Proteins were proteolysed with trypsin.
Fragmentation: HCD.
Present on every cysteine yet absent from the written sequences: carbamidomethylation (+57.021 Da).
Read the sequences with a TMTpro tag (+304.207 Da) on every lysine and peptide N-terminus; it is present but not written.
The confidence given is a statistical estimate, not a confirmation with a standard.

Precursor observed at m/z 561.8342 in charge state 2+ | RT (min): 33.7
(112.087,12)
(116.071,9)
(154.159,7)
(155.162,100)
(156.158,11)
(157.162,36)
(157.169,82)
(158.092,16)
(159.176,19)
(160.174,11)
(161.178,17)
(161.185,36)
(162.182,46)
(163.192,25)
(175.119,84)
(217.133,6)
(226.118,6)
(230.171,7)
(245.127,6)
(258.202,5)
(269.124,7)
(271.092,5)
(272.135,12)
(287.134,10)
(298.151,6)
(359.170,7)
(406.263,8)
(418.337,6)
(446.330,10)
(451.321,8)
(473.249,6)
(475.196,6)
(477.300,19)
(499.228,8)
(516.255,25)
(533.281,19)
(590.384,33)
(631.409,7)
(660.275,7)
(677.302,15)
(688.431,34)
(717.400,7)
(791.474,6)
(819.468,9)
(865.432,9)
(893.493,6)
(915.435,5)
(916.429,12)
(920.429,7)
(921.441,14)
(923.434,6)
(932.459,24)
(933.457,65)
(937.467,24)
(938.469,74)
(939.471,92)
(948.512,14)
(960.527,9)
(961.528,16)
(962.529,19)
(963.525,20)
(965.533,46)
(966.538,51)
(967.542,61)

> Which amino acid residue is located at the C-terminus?
Arginine, written R.

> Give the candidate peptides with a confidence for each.
TALPFNR
Conf.: 90%

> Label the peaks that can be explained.
- imm(R-NH3), 112.087
- y1-NH3, 158.092
- y1, 175.119
- y2-NH3, 272.135
- b1, 406.263
- b2, 477.300
- y4-NH3, 516.255
- y4, 533.281
- b3, 590.384
- y6, 717.400